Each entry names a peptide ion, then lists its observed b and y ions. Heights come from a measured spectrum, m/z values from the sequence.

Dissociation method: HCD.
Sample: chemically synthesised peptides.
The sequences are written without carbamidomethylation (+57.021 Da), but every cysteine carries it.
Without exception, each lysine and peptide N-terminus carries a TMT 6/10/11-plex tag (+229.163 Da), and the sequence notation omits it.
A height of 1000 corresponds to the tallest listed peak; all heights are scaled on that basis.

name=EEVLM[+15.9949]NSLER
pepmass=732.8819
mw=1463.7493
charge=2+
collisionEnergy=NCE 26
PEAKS
175.1190 / 1000 (y1)
304.1616 / 50 (y2)
359.2128 / 490 (b1)
417.2456 / 50 (y3)
488.2554 / 590 (b2)
489.2579 / 70 (y8++)
504.2776 / 80 (y4)
587.3238 / 380 (b3)
618.3206 / 130 (y5)
765.3560 / 80 (y6)
847.4433 / 220 (b5)
878.4400 / 210 (y7)
961.4862 / 130 (b6)
977.5084 / 190 (y8)
1048.5182 / 130 (b7)
1106.5510 / 220 (y9)
1161.6023 / 140 (b8)
1290.6449 / 390 (b9)

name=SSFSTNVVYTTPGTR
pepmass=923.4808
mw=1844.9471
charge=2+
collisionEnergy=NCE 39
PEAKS
175.1190 / 470 (y1)
276.1666 / 50 (y2)
317.2022 / 490 (b1)
333.1881 / 30 (y3)
404.2343 / 550 (b2)
430.2408 / 770 (y4)
531.2885 / 220 (y5)
551.3027 / 390 (b3)
632.3362 / 180 (y6)
638.3347 / 360 (b4)
739.3824 / 210 (b5)
795.3995 / 290 (y7)
853.4253 / 1000 (b6)
894.4680 / 300 (y8)
952.4937 / 830 (b7)
993.5364 / 150 (y9)
1051.5621 / 540 (b8)
1107.5793 / 140 (y10)
1208.6270 / 200 (y11)
1214.6255 / 170 (b9)
1295.6591 / 250 (y12)
1315.6731 / 80 (b10)
1416.7208 / 50 (b11)
1442.7274 / 140 (y13)
1529.7594 / 150 (y14)
1671.8428 / 60 (b14)

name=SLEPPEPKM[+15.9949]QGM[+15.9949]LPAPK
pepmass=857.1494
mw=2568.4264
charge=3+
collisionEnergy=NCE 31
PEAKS
317.2022 / 140 (b1)
376.2757 / 30 (y1)
430.2863 / 150 (b2)
473.3285 / 450 (y2)
544.3656 / 40 (y3)
559.3289 / 1000 (b3)
641.4184 / 490 (y4)
656.3817 / 70 (b4)
668.8975 / 100 (b8++)
742.4152 / 40 (b9++)
754.5024 / 80 (y5)
806.4445 / 70 (b10++)
834.9552 / 30 (b11++)
844.4856 / 270 (y11++)
882.4770 / 280 (b6)
901.5378 / 80 (y6)
908.4729 / 70 (b12++)
957.5333 / 50 (y13++)
958.5593 / 40 (y7)
965.0150 / 150 (b13++)
1006.0597 / 460 (y14++)
1049.0598 / 60 (b15++)
1070.5809 / 40 (y15++)
1086.6179 / 20 (y8)
1127.1230 / 20 (y16++)

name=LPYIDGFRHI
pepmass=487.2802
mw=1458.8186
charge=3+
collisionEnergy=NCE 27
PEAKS
132.1019 / 40 (y1)
269.1608 / 20 (y2)
286.6688 / 10 (y4++)
315.1795 / 260 (y5++)
343.2543 / 360 (b1)
372.6930 / 140 (y6++)
425.2619 / 40 (y3)
429.2350 / 90 (y7++)
440.3070 / 50 (b2)
559.2931 / 20 (y9++)
572.3303 / 60 (y4)
596.3398 / 100 (b8++)
603.3704 / 1000 (b3)
629.3518 / 300 (y5)
664.8693 / 210 (b9++)
716.4544 / 80 (b4)
744.3787 / 640 (y6)
831.4814 / 90 (b5)
857.4628 / 80 (y7)
888.5028 / 10 (b6)

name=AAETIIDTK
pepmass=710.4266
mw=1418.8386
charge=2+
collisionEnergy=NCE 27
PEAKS
301.2073 / 230 (b1)
372.2444 / 160 (b2)
376.2757 / 120 (y1)
477.3234 / 1000 (y2)
501.2870 / 270 (b3)
592.3503 / 210 (y3)
602.3347 / 200 (b4)
705.4344 / 230 (y4)
715.4188 / 250 (b5)
818.5185 / 100 (y5)
828.5028 / 150 (b6)
919.5662 / 150 (y6)
943.5298 / 580 (b7)
1044.5775 / 40 (b8)
1048.6088 / 80 (y7)
1119.6459 / 120 (y8)

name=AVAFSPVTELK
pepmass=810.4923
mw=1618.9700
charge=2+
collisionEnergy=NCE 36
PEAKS
301.2073 / 870 (b1)
376.2757 / 740 (y1)
400.2757 / 1000 (b2)
471.3128 / 870 (b3)
489.3598 / 520 (y2)
618.3813 / 820 (b4)
705.4133 / 670 (b5)
719.4501 / 430 (y4)
818.5185 / 40 (y5)
901.5345 / 140 (b7)
915.5712 / 920 (y6)
1002.6033 / 660 (y7)
1131.6248 / 280 (b9)
1149.6716 / 400 (y8)
1220.7089 / 600 (y9)
1244.7089 / 160 (b10)
1319.7772 / 150 (y10)

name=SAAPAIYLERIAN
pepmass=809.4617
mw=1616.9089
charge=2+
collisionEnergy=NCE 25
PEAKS
317.2022 / 220 (b1)
388.2393 / 300 (b2)
459.2765 / 990 (b3)
473.2831 / 220 (y4)
602.3256 / 50 (y5)
627.3663 / 120 (b5)
651.3744 / 440 (b10++)
707.9164 / 300 (b11++)
715.4097 / 70 (y6)
740.4504 / 240 (b6)
743.4350 / 1000 (b12++)
878.4730 / 150 (y7)
903.5137 / 140 (b7)
991.5571 / 70 (y8)
1016.5978 / 100 (b8)
1145.6404 / 240 (b9)
1159.6470 / 890 (y10)
1230.6841 / 190 (y11)

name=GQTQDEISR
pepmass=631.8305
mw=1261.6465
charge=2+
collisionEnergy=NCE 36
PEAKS
175.1190 / 459 (y1)
262.1510 / 81 (y2)
287.1917 / 162 (b1)
375.2350 / 351 (y3)
415.2502 / 189 (b2)
504.2776 / 892 (y4)
516.2979 / 162 (b3)
619.3046 / 54 (y5)
644.3565 / 189 (b4)
747.3632 / 54 (y6)
759.3834 / 1000 (b5)
848.4108 / 162 (y7)
888.4260 / 838 (b6)
976.4694 / 27 (y8)
1001.5101 / 216 (b7)
1088.5421 / 243 (b8)

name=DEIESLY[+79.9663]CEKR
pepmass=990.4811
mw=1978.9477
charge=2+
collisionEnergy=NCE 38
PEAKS
175.1190 / 240 (y1)
345.1971 / 1000 (b1)
474.2397 / 540 (b2)
532.3768 / 340 (y2)
587.3238 / 180 (b3)
632.8016 / 60 (y7++)
661.4194 / 40 (y3)
716.3664 / 280 (b4)
753.8649 / 50 (y9++)
818.3862 / 110 (y10++)
903.4253 / 80 (b10++)
916.4825 / 160 (b6)
1159.5122 / 80 (b7)
1264.5958 / 140 (y7)
1393.6384 / 50 (y8)
1448.5854 / 40 (b9)
1506.7225 / 50 (y9)
1635.7651 / 50 (y10)

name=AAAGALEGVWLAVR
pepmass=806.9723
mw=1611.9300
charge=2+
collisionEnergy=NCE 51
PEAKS
175.1190 / 830 (y1)
274.1874 / 90 (y2)
301.2073 / 960 (b1)
345.2245 / 90 (y3)
372.2444 / 640 (b2)
443.2816 / 370 (b3)
458.3085 / 60 (y4)
500.3030 / 680 (b4)
571.3401 / 1000 (b5)
644.3879 / 40 (y5)
684.4242 / 330 (b6)
800.4777 / 50 (y7)
813.4668 / 190 (b7)
870.4882 / 310 (b8)
969.5566 / 40 (b9)

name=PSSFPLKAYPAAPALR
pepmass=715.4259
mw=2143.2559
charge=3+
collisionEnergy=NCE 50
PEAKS
175.1190 / 1000 (y1)
288.2030 / 80 (y2)
327.2230 / 20 (b1)
414.2550 / 380 (b2)
456.2929 / 330 (y4)
465.2638 / 30 (y9++)
501.2870 / 760 (b3)
527.3300 / 130 (y5)
598.3671 / 90 (y6)
608.3787 / 280 (b7++)
643.8973 / 220 (b8++)
648.3555 / 610 (b4)
695.4199 / 430 (y7)
725.4290 / 110 (b9++)
745.4082 / 90 (b5)
748.9612 / 20 (y12++)
809.4739 / 20 (b11++)
858.4922 / 270 (b6)
929.5203 / 160 (y9)
1286.7872 / 20 (b8)
1496.9150 / 40 (y12)

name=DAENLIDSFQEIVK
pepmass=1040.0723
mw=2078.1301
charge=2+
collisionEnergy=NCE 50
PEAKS
345.1971 / 1000 (b1)
376.2757 / 290 (y1)
416.2343 / 420 (b2)
475.3441 / 140 (y2)
545.2769 / 650 (b3)
588.4282 / 40 (y3)
659.3198 / 960 (b4)
717.4708 / 10 (y4)
772.4039 / 290 (b5)
885.4879 / 50 (b6)
1000.5148 / 140 (b7)
1087.5469 / 30 (b8)

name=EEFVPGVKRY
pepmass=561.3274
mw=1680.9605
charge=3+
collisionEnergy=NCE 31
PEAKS
182.0812 / 20 (y1)
338.1823 / 40 (y2)
359.2128 / 180 (b1)
474.7950 / 470 (y6++)
488.2554 / 520 (b2)
597.8635 / 520 (y8++)
635.3238 / 1000 (b3)
662.3848 / 400 (y9++)
672.9000 / 190 (b8++)
734.3922 / 710 (b4)
851.5300 / 30 (y5)
888.4664 / 90 (b6)
948.5828 / 350 (y6)